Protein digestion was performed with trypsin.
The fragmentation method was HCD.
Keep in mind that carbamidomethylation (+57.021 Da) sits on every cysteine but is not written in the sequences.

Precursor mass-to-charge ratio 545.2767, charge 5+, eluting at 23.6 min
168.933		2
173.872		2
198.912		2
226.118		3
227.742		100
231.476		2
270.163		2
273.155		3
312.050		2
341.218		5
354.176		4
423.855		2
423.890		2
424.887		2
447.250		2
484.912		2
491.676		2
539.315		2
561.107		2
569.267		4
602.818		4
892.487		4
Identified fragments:
- 341.22: y3 +PPK
- 539.32: y5 +PT
- 270.16: y5 2+
- 892.49: y8 +PQQ
- 602.82: y11 2+ +PSQ
- 354.18: b5-H2O
- 569.27: b7-H2O
Hits:
1) GSGVAQSPQQQPPQQPSQPQQPTPPK	about even
Measured neutral mass: 2721.347 Da